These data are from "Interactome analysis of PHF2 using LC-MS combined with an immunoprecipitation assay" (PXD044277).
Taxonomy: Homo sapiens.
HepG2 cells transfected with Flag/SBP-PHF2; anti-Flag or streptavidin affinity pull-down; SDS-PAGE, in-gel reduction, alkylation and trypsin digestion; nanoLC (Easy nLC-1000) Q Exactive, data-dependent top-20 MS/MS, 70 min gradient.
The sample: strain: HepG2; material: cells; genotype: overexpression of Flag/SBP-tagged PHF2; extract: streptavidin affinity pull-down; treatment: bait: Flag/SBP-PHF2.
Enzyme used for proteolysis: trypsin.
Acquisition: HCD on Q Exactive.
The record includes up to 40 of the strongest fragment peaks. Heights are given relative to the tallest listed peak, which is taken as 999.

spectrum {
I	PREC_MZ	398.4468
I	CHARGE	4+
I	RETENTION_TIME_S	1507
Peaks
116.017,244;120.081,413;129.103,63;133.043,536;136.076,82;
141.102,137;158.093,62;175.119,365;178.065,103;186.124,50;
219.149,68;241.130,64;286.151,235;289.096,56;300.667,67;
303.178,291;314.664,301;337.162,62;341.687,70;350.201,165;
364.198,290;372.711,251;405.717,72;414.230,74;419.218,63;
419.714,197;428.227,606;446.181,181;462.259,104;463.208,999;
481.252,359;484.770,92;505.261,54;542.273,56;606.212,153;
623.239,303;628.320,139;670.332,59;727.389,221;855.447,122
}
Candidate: [+57.0215]-KGTHFVQLC[+57.0215]C[+57.0215]QR [0.45]; else KGTH[+57.0215]FVQLC[+57.0215]C[+57.0215]QR [0.20]; else K[+57.0215]GTHFVQLC[+57.0215]C[+57.0215]QR [0.05]
Precursor neutral mass: 1589.758 Da
Labelled peaks, taking the likeliest candidate: 120.081 is imm(F), 133.043 is imm(C(cam)), 158.093 is y1-NH3+, 175.119 is y1+, 186.124 is b1+, 241.130 is b4++, 286.151 is y2-NH3+, 289.096 is C[+57.0215]Q internal, 303.178 is y2+, 314.664 is b5++, 364.198 is b6++, 419.218 is b7-H2O++, 419.714 is b7-NH3++, 428.227 is b7++, 446.181 is y3-NH3+, 463.208 is y3+, 481.252 is b4+, 484.770 is b8++, 606.212 is y4-NH3+, 623.239 is y4+, 628.320 is b5+, 727.389 is b6+, 855.447 is b7+